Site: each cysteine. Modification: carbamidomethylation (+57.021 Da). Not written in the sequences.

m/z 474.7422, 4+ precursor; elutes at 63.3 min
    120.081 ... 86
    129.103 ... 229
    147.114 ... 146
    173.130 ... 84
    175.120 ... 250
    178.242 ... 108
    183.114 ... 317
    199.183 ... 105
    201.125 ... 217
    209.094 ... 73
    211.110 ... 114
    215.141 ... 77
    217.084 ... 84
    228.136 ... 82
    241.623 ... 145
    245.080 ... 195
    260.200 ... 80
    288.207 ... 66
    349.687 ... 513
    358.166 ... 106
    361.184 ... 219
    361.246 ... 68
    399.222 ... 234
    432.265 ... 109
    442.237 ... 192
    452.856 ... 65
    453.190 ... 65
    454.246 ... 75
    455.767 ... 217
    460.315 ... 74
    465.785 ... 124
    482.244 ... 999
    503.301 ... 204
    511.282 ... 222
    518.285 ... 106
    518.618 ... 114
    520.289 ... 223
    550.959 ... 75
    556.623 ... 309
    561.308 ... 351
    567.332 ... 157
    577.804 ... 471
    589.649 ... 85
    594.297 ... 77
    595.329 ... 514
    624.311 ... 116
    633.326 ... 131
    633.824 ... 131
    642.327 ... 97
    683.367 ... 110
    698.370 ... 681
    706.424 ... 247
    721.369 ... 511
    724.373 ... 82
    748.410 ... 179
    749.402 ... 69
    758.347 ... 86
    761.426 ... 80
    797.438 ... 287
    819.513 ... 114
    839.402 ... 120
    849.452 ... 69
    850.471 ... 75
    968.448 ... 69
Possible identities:
1. EVDRLEDELVHEKER | 99%
Modified residues: none
Molecular formula: C79H130N24O30
Calculated monoisotopic mass: 1894.9385 Da
Error: +0.6 ppm
Intensity explained: 61%
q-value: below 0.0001
Measured neutral mass: 1894.940 Da
Fragment assignments: 175.120 is y1, 432.265 is y3, 561.308 is y4, 698.370 is y5, 349.687 is y5^2, 797.438 is y6, 399.222 is y6^2, 455.767 is y7^2, 520.289 is y8^2, 577.804 is y9^2, 642.327 is y10^2, 518.285 is y12^3, 556.623 is y13^3, 589.649 is y14^3, 511.282 is y8-18^2, 633.326 is y10-18^2, 211.110 is b2-18, 482.244 is b4-18, 241.623 is b4-18^2, 595.329 is b5-18, 724.373 is b6-18, 839.402 is b7-18, 968.448 is b8-18, 201.125 is a2, 217.084 is ED-28 internal, 245.080 is ED internal, 358.166 is LED internal, 518.618 is y12^3 M+1, 633.824 is y10-18^2 M+1

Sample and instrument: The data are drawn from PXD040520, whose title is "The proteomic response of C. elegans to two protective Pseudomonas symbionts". Source organism: Caenorhabditis elegans. Recorded for this sample: material: whole body; genotype: wild type; treatment: Escherichia coli OP50 (control); time: 12 h post L4 (young adult); medium: peptone-free medium plates. The peptides come from proteins digested with trypsin. Peptides were fragmented with HCD and the spectra were recorded on Orbitrap Fusion Lumos.